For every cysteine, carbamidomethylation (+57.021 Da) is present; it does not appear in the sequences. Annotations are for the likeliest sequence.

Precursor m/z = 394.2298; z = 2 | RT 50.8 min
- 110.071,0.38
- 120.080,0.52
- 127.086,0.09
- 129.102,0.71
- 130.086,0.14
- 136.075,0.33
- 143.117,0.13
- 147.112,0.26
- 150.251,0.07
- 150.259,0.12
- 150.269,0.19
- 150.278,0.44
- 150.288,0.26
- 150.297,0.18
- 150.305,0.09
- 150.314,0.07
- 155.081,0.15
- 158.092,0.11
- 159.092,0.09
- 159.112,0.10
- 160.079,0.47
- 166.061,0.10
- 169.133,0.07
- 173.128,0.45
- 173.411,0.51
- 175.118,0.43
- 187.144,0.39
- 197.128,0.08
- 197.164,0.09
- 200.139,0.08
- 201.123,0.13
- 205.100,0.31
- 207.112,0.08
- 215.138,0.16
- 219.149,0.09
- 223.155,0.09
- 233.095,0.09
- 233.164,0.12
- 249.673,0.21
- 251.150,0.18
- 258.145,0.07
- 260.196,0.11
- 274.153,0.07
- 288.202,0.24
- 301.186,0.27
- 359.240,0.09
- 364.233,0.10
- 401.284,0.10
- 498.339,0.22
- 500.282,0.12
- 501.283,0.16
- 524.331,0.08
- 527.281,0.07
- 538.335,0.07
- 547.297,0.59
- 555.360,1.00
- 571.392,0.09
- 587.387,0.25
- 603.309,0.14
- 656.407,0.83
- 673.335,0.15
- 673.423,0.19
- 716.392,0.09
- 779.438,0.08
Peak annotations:
y1 +R	175.118
y2 +L	288.202
y3 +I	401.284
y4 +P	498.339
y4(2+)	249.673
y5 +G	555.360
y6 +T	656.407
b2 +MT	233.095
y1-NH3	158.092
y5-NH3	538.335
a2	205.100
Hits: {"MTGPILR": 0.99}
Modified residues: none; Formula: C34H62N10O9S; Monoisotopic mass: 786.4422 Da; Precursor error: +3.6 ppm; Backbone bonds with an ion: 6 of 6; From protein: B-cell lymphoma/leukemia 11B (BCL11B, Q9C0K0); Observed mass: 786.445 Da

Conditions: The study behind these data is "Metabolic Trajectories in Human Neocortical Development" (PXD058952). The biological material was derived from Homo sapiens. The enzyme used for digestion was trypsin. Fragment spectra were generated by HCD and measured on Orbitrap Fusion.